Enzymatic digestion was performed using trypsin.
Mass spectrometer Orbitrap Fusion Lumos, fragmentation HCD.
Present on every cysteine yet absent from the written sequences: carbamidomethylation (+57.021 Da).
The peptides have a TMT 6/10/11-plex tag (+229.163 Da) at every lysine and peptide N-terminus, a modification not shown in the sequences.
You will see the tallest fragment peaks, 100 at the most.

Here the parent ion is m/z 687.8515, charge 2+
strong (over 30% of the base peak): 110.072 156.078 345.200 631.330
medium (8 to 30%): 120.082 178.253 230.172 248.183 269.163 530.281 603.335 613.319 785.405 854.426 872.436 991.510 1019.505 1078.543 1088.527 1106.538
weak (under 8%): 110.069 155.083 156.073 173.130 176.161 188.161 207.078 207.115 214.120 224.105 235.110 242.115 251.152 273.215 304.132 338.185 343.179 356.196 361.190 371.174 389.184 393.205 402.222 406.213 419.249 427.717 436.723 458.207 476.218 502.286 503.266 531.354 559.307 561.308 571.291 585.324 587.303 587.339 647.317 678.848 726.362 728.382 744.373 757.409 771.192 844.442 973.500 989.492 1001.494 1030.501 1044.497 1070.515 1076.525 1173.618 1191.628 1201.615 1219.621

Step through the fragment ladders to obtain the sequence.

Precursor m/z 687.8515, charge 2+, neutral mass 1373.688 Da.

y ladder from the C-terminus, baseline water + proton = 19.018:
y1 156.078: +137.060 = H
y2 269.163: +113.085 = L/I
y3 356.196: +87.033 = S
y4 503.266: +147.070 = F
y6 647.317: +144.051 = possibly G + S (order not shown)
y7 744.373: +97.056 = P
y 1030.501: +286.128 = a gap, left open
Mass difference, last y ion to MH+: 344.19 = possibly D, after taking off the terminal +229.16

From a start of one proton (1.007), the b ions read from the N-terminal end:
b1 345.200: +344.193 = possibly D, after taking off the terminal +229.16
b2 402.222: +57.022 = G
b3 530.281: +128.059 = Q
b4 631.330: +101.049 = T
b5 728.382: +97.052 = P
b6 785.405: +57.023 = G
b7 872.436: +87.031 = S
b8 1019.505: +147.069 = F
b9 1106.538: +87.033 = S
b10 1219.621: +113.083 = L/I
Last b ion to MH+ minus water: 137.06 = H

Partial sequence: (344.193 Da)GQTPGSFSLH. L stands for leucine or isoleucine, which have the same mass.

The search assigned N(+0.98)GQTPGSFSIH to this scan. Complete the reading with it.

Gap 344.193 -> (+229.16)-N(+0.98) (344.190)
Total: 1373.678 Da calculated, 1373.688 Da from the precursor.

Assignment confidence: 99%
Assignments: immonium H (110.072); immonium F (120.082); int PG (155.083); y1 (156.078); int SF-CO (207.115); int PGS-H2O (224.105); whole tag (230.172); int SF (235.110); int PGS (242.115); y2-H2O (251.152); y2 (269.163); y3-H2O (338.185); b1 (345.200); y3 (356.196); int PGSF (389.184); b2 (402.222); int PGSFS (476.218); a3 (502.286); y4 (503.266); b3 (530.281); a4 (603.335); b4-H2O (613.319); b4 (631.330); y6 (647.317); precursor-H2O 2+ (678.848); y7-H2O (726.362); b5 (728.382); y7 (744.373); a6 (757.409); b6 (785.405); a7 (844.442); b7-H2O (854.426); b7 (872.436); a8 (991.510); b8-H2O (1001.494); b8 (1019.505); y10 (1030.501); a9 (1078.543); b9-H2O (1088.527); b9 (1106.538); a10 (1191.628); b10-H2O (1201.615); b10 (1219.621)